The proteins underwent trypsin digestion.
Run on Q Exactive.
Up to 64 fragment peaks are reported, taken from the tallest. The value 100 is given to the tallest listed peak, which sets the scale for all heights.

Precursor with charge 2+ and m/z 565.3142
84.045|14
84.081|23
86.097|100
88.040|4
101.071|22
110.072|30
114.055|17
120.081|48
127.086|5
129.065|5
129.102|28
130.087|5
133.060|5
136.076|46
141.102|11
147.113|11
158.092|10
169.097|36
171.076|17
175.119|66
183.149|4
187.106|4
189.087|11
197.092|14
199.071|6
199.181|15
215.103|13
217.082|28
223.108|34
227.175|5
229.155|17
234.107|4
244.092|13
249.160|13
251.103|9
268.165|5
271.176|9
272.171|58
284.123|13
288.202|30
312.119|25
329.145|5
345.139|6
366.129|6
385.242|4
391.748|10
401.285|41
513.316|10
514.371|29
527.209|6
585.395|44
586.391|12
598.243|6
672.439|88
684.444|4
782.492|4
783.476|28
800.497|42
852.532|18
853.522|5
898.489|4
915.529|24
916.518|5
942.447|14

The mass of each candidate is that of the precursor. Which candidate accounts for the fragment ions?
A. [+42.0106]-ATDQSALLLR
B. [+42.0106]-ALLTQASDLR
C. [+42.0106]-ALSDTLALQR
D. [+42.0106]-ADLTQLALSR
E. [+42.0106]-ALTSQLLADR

[+42.0106]-ATDQSALLLR, choice A. Match counts for b and y ions: 9 for A, 3 for B, 2 for C, 2 for D and 2 for E.

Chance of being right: 99%
Annotated peaks:
175.119  y_1
288.202  y_2
401.285  y_3
514.371  y_4
672.439  y_6
800.497  y_7
915.529  y_8
114.055  b_1
215.103  b_2
158.092  y_1-NH3
271.176  y_2-NH3
782.492  y_7-H2O
783.476  y_7-NH3
391.748  y_7-H2O++
898.489  y_8-NH3
197.092  b_2-H2O
312.119  b_3-H2O
527.209  b_5-H2O
598.243  b_6-H2O
187.106  a_2
189.087  TD-CO internal
199.071  TD-H2O internal
199.181  LL-CO internal
217.082  TD internal
227.175  LL internal
244.092  DQ internal
345.139  TDQ internal
385.242  SALL internal
84.045  imm. Q-NH3
86.097  imm. L/I
88.040  imm. D
101.071  imm. Q